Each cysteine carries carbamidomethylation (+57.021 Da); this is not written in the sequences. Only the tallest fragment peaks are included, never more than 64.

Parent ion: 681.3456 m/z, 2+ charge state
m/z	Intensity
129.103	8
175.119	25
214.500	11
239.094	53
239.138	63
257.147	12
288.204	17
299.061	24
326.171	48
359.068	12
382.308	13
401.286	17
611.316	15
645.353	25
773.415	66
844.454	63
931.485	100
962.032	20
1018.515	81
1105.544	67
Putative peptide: [Acetyl]-TLSSSAQEDIIR
Reliability: 0.90
Modified residues: acetylation on the N-terminus
Formula: C56H96N16O23
Mass error: -5.0 ppm
Bond coverage: 9 of 11
From protein: SH2 domain-containing protein 4A (SH2D4A, Q9H788)
Protein's organism: Homo sapiens
Neutral mass: 1360.677 Da
Identified fragments: 175.119 y1, 239.138 b2-H2O, 257.147 b2, 288.204 y2, 326.171 b3-H2O, 401.286 y3, 645.353 y5, 773.415 y6, 844.454 y7, 931.485 y8, 1018.515 y9, 1105.544 y10

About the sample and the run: The origin of the sample is Homo sapiens. Peptides were generated by digestion with trypsin. Precursor fragmentation: HCD.